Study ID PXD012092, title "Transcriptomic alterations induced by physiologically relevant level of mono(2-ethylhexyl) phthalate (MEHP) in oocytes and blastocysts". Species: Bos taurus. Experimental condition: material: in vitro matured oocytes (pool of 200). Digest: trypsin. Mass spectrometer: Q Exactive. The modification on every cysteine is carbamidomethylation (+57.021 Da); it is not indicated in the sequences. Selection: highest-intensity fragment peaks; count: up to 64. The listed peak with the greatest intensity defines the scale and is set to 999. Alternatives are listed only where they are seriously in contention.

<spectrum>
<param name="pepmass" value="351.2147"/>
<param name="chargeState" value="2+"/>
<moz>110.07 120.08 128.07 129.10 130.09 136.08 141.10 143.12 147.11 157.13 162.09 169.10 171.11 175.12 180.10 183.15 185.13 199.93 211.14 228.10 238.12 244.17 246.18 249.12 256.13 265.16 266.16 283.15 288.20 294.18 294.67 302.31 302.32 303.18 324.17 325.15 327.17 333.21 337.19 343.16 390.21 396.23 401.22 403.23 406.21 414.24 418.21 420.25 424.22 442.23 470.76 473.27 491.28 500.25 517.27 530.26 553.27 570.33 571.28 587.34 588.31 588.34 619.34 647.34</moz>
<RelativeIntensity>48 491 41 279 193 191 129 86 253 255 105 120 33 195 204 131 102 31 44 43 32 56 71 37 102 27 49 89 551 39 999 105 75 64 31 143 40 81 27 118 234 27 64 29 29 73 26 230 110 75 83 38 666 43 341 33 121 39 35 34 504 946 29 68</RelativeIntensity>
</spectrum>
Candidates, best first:
- LPASSVK (high, 99%)
Molecular formula: C31H56N8O10
Monoisotopic mass: 700.4119 Da
Precursor error: +4.1 ppm
Explained intensity: 45%
Bond coverage: 6 of 6
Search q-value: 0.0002
Observed mass: 700.415 Da
Order not fixed by the main ion series: none
Interpreted peaks: 294.67 y6^2, 588.34 y6, 491.28 y5, 129.10 y1-H2O, 147.11 y1, 420.25 y4, 130.09 y1-NH3, 183.15 a2, 343.16 int PASS, 256.13 int PAS, 333.21 y3, 442.23 int PASSV, 246.18 y2, 211.14 b2, 570.33 y6-H2O, 473.27 y5-H2O, 238.12 int PAS-H2O